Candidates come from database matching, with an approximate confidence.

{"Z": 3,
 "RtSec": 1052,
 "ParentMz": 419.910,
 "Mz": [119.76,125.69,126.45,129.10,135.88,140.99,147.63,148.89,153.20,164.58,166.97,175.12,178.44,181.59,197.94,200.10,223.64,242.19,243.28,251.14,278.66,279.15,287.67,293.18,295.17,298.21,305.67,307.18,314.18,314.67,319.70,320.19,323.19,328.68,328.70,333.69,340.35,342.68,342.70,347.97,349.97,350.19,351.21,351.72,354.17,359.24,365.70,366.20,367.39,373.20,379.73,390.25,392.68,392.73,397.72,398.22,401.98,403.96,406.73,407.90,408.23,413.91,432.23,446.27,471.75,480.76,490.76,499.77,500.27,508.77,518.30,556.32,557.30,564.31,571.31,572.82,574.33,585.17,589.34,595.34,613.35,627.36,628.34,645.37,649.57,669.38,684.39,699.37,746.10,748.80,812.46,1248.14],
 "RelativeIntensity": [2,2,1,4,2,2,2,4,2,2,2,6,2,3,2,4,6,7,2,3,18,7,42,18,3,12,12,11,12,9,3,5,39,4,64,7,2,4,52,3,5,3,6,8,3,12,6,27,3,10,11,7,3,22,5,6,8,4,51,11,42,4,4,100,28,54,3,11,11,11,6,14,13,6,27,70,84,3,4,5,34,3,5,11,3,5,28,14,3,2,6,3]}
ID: IKEEIAQSK(+56.03)R 90%
Cleavages seen: 8 of 9; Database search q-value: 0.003; Protein match: Uncharacterized protein (NVIE_022930, A0A060HM55); Observed mass: 1256.708 Da; Order not shown by the fragments: none
Assigned peaks:
mz,ion
175.12,y1
359.24,y2
446.27,y3
223.64,y3^2
574.33,y4
287.67,y4^2
645.37,y5
323.19,y5^2
379.73,y6^2
508.77,y8^2
572.82,y9^2
242.19,b2
500.27,b4
613.35,b5
307.18,b5^2
684.39,b6
342.70,b6^2
812.46,b7
406.73,b7^2
556.32,y4-H2O
557.30,y4-NH3
278.66,y4-H2O^2
279.15,y4-NH3^2
627.36,y5-H2O
628.34,y5-NH3
314.18,y5-H2O^2
314.67,y5-NH3^2
499.77,y8-H2O^2
564.31,y9-NH3^2
595.34,b5-H2O
333.69,b6-H2O^2
397.72,b7-H2O^2
398.22,b7-NH3^2
413.91,parent-H2O^3
200.10,AQ internal

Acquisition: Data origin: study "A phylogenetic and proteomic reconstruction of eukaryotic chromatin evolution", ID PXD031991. Peptides were generated by digestion with trypsin. Measured on Orbitrap Fusion Lumos (CID).